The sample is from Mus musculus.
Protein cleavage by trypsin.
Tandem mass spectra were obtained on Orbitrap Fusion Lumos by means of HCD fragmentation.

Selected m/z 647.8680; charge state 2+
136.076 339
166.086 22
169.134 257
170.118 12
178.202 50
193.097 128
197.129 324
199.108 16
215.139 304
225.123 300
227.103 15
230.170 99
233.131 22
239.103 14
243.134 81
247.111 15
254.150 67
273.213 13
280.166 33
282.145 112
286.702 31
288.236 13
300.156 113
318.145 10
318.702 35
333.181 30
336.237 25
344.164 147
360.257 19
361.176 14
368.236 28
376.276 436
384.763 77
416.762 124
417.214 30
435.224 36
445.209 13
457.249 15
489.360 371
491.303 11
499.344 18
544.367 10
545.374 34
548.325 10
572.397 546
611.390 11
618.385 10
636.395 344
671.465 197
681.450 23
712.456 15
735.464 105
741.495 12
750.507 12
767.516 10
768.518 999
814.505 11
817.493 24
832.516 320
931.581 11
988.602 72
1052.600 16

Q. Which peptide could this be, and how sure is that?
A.
* EIGYPVM[Oxidation]IK[TMT6plex], probability 99%

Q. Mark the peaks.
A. 768.52 is y5-CH4SO; 572.40 is y3-CH4SO; 376.28 is y1; 489.36 is y2; 636.40 is y3; 136.08 is imm(Y); 197.13 is int. PV; 832.52 is y5; 215.14 is a2; 225.12 is b2-H2O; 169.13 is int. PV-CO; 671.47 is y4-CH4SO; 344.16 is int. PVM[Oxidation]; 416.76 is y5(2+); 300.16 is b3; 282.15 is b3-H2O; 735.46 is y4; 230.17 is intact tag; 243.13 is b2; 384.76 is y5-CH4SO(2+); 988.60 is y7-CH4SO; 417.21 is int. GYPV; 368.24 is y4(2+); 336.24 is y4-CH4SO(2+); 1052.60 is y7; 247.11 is int. VM[Oxidation]; 457.25 is int. PVM[Oxidation]I; 445.21 is b4-H2O; 931.58 is y6-CH4SO; 318.15 is int. GYP; 618.39 is y3-H2O

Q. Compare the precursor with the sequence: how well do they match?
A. Theory gives m/z 647.8676; the error is then +0.7 ppm.

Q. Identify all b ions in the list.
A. b2 and b3.

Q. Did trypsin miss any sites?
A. Missed cleavages: none.